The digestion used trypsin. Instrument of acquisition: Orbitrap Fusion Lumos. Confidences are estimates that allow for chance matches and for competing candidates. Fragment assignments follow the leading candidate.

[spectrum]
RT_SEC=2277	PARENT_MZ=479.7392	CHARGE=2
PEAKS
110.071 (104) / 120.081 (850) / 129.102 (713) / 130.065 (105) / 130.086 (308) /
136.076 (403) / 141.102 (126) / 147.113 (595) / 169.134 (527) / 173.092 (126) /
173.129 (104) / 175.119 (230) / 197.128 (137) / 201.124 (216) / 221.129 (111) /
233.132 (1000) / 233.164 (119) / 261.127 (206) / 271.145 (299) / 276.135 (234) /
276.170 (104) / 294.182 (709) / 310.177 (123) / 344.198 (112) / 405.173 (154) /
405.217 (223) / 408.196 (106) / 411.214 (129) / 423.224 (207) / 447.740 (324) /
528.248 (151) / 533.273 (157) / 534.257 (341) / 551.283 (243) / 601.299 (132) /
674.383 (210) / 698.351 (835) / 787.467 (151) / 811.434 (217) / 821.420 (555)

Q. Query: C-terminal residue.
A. Lysine, i.e. K.

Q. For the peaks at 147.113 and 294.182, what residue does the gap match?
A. The gap is 147.069, which matches phenylalanine (F), residue mass 147.068.

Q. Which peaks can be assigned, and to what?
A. 147.113 is y1 +K | 294.182 is y2 +F | 423.224 is y3 +E | 551.283 is y4 +Q | 698.351 is y5 +F | 811.434 is y6 +L | 261.127 is b2 +M(ox)L | 408.196 is b3 +F | 129.102 is y1-H2O | 130.086 is y1-NH3 | 276.170 is y2-H2O | 405.217 is y3-H2O | 533.273 is y4-H2O | 534.257 is y4-NH3 | 197.128 is b2-CH4SO | 344.198 is b3-CH4SO | 601.299 is b5-CH4SO | 233.132 is a2 | 447.740 is parent-CH4SO^2+ | 276.135 is int(FQ) | 120.081 is Imm-F

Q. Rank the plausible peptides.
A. M(ox)LFQEFK [99%]

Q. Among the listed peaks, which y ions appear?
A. y1, y2, y3, y4, y5 and y6.

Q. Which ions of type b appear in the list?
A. b2 and b3.

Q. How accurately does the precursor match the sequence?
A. Theoretical m/z 479.7388; mass error +0.9 ppm.